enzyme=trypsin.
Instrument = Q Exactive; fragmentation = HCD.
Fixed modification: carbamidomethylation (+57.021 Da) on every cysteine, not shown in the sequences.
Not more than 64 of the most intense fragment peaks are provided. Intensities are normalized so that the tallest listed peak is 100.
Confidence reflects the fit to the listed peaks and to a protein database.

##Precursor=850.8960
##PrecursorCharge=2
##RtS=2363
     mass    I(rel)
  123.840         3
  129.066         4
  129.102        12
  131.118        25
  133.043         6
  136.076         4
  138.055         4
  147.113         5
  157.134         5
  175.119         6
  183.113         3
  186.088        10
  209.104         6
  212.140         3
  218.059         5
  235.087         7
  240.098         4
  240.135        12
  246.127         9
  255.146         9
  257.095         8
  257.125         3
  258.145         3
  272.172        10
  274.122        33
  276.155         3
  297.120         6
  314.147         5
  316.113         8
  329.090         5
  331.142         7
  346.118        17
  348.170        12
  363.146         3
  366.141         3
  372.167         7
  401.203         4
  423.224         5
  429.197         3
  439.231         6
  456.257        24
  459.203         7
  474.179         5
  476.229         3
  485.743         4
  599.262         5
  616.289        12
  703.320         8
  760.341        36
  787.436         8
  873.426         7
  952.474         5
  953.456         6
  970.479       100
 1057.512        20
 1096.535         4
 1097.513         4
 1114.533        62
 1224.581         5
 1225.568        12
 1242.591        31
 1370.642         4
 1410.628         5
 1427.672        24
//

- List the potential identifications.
  LCGQQGSPLGSCPSPR (secure, 99%)

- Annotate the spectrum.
  y9	970.479
y11	1114.533
y7	760.341
b2	274.122
y12	1242.591
y14	1427.672
y4	456.257
y10	1057.512
int. CGQ	346.118
y5	616.289
y12-NH3	1225.568
int. LGS-H2O	240.135
int. GQ	186.088
y2	272.172
a2	246.127
y2-NH3	255.146
y6	703.320
b3	331.142
b4	459.203
y8	873.426
C(cam) immonium	133.043
y1	175.119
y9-NH3	953.456
y4-NH3	439.231
y12-H2O	1224.581
int. CG	218.059
y9-H2O	952.474
int. CGQQ	474.179
int. GQQ	314.147
y5-NH3	599.262
y9 2+	485.743
y11-NH3	1097.513
y13	1370.642
int. LGS	258.145
int. QQ	257.125

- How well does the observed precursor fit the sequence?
  The error is +0.2 ppm, given a calculated m/z of 850.8958.

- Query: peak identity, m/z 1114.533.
  The peak at m/z 1114.533 comes from y11, that is, the last 11 residues (GSPLGSCPSPR), charge 1+.